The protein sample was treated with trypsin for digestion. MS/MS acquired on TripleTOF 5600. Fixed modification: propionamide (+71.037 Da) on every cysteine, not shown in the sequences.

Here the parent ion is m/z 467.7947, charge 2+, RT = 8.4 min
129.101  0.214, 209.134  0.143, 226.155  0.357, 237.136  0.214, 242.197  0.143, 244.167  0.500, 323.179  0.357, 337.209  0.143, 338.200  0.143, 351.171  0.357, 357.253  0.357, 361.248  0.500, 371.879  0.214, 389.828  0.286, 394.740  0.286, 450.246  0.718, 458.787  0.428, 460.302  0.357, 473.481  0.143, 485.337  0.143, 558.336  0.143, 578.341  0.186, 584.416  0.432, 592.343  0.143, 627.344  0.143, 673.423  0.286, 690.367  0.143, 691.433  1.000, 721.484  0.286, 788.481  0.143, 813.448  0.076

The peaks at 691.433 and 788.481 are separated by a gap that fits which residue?
It works out to 97.048, which fits proline (P) (residue mass 97.053).

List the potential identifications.
GGVHVKLPK
Confidence: high, 99%

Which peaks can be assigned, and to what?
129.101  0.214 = y1-H2O, 209.134  0.143 = ?, 226.155  0.357 = y2-H2O, 237.136  0.214 = internal VH, 242.197  0.143 = ?, 244.167  0.500 = y2, 323.179  0.357 = ?, 337.209  0.143 = b7-H2O^2, 338.200  0.143 = ?, 351.171  0.357 = b4, 357.253  0.357 = y3, 361.248  0.500 = ?, 371.879  0.214 = ?, 389.828  0.286 = ?, 394.740  0.286 = b8^2, 450.246  0.718 = b5, 458.787  0.428 = precursor-H2O^2, 460.302  0.357 = ?, 473.481  0.143 = ?, 485.337  0.143 = y4, 558.336  0.143 = ?, 578.341  0.186 = b6, 584.416  0.432 = y5, 592.343  0.143 = ?, 627.344  0.143 = ?, 673.423  0.286 = b7-H2O, 690.367  0.143 = ?, 691.433  1.000 = b7, 721.484  0.286 = y6, 788.481  0.143 = b8, 813.448  0.076 = ?